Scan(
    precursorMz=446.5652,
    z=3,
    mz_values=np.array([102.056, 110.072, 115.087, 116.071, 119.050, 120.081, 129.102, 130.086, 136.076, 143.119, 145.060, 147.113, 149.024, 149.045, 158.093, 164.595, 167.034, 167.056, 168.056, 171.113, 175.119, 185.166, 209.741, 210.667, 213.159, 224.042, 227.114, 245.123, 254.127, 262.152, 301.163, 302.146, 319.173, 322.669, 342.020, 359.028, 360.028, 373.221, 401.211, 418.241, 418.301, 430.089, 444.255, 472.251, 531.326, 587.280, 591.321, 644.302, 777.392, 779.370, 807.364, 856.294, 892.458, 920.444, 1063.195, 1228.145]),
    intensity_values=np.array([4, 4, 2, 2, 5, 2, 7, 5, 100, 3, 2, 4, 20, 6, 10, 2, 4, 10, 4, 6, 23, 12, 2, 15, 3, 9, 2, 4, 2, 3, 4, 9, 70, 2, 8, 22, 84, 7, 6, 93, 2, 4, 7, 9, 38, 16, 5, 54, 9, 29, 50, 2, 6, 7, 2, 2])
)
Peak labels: [(136.076, "imm. Y"), (145.060, "internal-GS"), (158.093, "y(1)-NH3"), (175.119, "y(1)"), (185.166, "internal-LV-CO"), (213.159, "internal-LV"), (227.114, "b(2)-NH3"), (245.123, "y(2)-NH3"), (262.152, "y(2)"), (301.163, "y(3)-H2O"), (302.146, "y(3)-NH3"), (319.173, "y(3)"), (401.211, "y(4)-NH3"), (418.241, "y(4)"), (444.255, "a(4)"), (472.251, "b(4)"), (531.326, "y(5)"), (587.280, "b(5)"), (644.302, "b(6)"), (779.370, "a(7)"), (807.364, "b(7)"), (892.458, "a(8)"), (920.444, "b(8)")]
Peptide call: RSLDDGYLVGSR 99%
Modifications: none
Calculated mass: 1336.6735 Da
Precursor error: +0.2 ppm
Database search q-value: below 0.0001
Source protein: DNA polymerase III PolC-type (polC, P13267)
Residues: 875-886
Stretches of unproven order: R1-D4

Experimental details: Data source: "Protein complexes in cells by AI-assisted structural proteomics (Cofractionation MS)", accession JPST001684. The sample was obtained from Bacillus subtilis subsp. subtilis str. 168. Recorded for this sample: strain: 168. Enzyme: trypsin. For these measurements the instrument was Q Exactive.